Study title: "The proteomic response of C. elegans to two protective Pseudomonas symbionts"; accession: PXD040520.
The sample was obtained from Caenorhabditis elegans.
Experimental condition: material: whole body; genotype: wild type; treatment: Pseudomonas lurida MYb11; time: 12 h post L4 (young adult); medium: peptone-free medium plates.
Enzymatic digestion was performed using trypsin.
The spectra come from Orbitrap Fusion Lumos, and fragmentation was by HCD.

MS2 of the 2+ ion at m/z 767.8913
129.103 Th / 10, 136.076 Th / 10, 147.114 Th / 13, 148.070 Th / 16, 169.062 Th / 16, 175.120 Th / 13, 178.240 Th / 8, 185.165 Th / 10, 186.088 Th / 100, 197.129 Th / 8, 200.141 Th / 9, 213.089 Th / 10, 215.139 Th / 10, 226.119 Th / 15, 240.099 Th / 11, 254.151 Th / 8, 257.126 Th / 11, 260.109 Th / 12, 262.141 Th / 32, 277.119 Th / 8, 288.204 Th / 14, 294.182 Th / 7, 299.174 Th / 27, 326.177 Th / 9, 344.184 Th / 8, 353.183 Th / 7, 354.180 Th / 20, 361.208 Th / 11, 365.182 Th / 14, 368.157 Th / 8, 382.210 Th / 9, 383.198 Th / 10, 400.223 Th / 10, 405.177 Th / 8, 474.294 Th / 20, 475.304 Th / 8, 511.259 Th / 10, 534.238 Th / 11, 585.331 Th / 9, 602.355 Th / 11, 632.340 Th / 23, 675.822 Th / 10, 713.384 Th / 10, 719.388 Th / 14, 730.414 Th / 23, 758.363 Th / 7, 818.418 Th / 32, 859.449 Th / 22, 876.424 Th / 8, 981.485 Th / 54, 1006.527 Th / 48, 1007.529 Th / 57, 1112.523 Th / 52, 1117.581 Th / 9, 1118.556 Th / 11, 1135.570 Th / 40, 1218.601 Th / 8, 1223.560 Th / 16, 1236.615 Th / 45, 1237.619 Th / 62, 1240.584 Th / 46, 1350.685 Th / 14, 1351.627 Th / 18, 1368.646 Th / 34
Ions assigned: 147.11 = y1; 262.14 = y2; 361.21 = y3; 474.29 = y4; 602.36 = y5; 730.41 = y6; 859.45 = y7; 1006.53 = y8; 1135.57 = y9; 1236.62 = y10; 186.09 = b2; 299.17 = b3; 400.22 = b4; 129.10 = y1-H2O; 344.18 = y3-NH3; 585.33 = y5-NH3; 713.38 = y6-NH3; 1218.60 = y10-H2O; 169.06 = b2-NH3; 382.21 = b4-H2O; 383.20 = b4-NH3; 511.26 = b5-H2O; 197.13 = int LT-H2O; 215.14 = int LT; 257.13 = int QQ; 277.12 = int EF; 405.18 = int FEQ; 1007.53 = y8 13C; 1237.62 = y10 13C
ID: ANLTEFEQQLVDK [99%]
Modified residues: none
Intensity explained: 54%
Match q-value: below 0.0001
Taxon: Caenorhabditis elegans
Measured neutral mass: 1533.768 Da